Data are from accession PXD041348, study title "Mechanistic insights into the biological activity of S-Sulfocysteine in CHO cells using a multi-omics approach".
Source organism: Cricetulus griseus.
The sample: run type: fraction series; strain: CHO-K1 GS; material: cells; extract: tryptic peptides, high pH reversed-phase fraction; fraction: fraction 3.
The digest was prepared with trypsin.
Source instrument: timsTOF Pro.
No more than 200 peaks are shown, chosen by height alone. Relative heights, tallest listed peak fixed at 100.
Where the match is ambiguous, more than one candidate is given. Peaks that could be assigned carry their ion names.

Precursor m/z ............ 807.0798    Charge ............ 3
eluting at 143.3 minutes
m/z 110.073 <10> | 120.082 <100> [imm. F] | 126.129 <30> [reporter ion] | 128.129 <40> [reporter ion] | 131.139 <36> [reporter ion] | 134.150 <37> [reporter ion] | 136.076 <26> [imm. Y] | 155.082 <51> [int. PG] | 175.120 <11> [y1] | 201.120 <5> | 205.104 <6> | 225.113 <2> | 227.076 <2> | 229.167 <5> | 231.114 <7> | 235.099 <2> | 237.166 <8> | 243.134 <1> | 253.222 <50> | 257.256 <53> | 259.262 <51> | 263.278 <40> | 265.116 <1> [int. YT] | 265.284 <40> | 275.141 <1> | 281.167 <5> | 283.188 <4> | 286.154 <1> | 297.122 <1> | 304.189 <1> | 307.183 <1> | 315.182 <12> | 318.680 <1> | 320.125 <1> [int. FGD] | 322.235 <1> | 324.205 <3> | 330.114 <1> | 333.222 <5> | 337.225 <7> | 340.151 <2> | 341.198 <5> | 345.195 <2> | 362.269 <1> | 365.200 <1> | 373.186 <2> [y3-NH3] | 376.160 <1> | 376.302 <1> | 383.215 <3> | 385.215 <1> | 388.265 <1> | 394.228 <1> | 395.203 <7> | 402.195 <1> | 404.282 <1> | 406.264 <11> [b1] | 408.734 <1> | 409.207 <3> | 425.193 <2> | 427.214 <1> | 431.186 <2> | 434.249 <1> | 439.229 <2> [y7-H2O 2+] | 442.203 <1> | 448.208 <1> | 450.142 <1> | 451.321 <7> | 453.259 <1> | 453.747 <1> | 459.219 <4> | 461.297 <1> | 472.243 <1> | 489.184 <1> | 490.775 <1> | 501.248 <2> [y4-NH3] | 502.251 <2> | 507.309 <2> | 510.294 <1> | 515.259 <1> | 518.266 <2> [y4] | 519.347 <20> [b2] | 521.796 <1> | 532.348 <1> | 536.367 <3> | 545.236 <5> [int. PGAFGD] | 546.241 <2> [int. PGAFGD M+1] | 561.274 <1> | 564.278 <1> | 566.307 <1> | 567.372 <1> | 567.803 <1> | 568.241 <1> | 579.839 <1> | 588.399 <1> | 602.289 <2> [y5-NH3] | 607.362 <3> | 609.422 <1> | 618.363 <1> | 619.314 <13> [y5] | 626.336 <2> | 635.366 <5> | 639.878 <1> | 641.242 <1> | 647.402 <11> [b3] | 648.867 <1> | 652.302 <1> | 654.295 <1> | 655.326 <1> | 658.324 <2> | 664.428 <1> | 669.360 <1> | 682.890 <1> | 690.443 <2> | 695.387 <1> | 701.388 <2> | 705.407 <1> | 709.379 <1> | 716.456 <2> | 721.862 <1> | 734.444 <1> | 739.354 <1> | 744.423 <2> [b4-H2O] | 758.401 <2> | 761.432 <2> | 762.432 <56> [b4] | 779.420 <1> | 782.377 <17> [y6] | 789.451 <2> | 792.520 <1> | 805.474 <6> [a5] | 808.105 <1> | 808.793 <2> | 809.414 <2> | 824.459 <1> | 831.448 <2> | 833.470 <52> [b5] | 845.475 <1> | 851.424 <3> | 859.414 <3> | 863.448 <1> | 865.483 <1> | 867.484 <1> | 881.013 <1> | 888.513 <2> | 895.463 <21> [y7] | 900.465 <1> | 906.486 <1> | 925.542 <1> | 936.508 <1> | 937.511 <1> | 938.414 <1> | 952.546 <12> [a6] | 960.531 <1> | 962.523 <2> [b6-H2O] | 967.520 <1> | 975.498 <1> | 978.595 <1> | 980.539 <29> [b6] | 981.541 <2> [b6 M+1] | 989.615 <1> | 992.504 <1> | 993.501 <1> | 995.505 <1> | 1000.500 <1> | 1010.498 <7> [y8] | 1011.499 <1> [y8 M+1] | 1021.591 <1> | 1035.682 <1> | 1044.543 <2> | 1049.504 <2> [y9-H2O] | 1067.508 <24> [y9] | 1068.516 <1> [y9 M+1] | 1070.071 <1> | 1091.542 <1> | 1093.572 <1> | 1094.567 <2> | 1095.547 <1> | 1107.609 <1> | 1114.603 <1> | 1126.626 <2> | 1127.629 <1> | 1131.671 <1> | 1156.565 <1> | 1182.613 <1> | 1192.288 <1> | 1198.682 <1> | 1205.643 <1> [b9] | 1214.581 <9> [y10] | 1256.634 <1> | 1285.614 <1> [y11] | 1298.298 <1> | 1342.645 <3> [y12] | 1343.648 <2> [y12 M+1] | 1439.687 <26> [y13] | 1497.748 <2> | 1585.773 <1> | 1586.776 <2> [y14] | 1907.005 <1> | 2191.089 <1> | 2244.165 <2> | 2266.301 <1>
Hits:
* [TMTpro]-TLQDAFPGAFGDLYTQNTR: near certain, 99%
Chemical formula: C102[13C]7H164N26[15N]2O34; Share of listed intensity explained: 57%; Precursor neutral mass: 2418.218 Da; Order not shown by the fragments: Q16-T18